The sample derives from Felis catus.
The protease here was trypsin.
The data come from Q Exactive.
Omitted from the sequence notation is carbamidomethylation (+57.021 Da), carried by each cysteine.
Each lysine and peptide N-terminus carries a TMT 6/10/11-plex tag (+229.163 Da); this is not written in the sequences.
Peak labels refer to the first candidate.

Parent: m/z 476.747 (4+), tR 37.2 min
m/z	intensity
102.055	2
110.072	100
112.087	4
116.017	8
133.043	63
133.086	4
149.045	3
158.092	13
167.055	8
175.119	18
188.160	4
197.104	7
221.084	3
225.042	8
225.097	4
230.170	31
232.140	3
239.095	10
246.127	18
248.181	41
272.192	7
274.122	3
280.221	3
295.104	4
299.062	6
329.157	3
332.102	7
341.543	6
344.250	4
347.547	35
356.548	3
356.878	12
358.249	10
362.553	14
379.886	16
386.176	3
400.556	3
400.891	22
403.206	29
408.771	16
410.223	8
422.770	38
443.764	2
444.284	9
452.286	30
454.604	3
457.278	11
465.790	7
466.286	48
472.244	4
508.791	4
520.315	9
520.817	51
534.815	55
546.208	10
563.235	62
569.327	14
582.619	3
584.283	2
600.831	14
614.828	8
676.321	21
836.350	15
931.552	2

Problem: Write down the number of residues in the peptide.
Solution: Residue count: 12.

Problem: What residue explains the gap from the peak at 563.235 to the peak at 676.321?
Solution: Gap of 113.086 observed, consistent with residue mass 113.084 for leucine or isoleucine (L/I).

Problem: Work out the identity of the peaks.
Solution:
110.072  immonium H
133.043  immonium C(cam)
563.235  y5+
534.815  b5++
466.286  b4++
422.770  b3++
230.170  tag ion
403.206  y4+
676.321  y6+
246.127  int. CI-CO
175.119  y1+
836.350  y7+
158.092  y1-NH3+
356.878  b5+++
457.278  b4-H2O++
546.208  y5-NH3+
358.249  b2++
410.223  b6+++
614.828  b6++
332.102  int. CGN
197.104  int. SH-CO
112.087  immonium R-NH3
225.097  int. SH
472.244  prec-H2O++++
329.157  y3-NH3+
386.176  y4-NH3+
232.140  y2+
274.122  int. CI
102.055  immonium E
931.552  b4+

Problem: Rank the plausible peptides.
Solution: KQESHCICGNGR, very strong

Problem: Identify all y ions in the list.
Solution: y1, y2, y4, y5, y6 and y7.

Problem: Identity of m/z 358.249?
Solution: For m/z 358.249, the assignment is b2++: the first 2 residues (KQ), charge 2+.

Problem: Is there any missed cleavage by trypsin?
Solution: No cut occurred after K1, so the count is 1.

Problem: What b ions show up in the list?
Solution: b2, b3, b4, b5 and b6.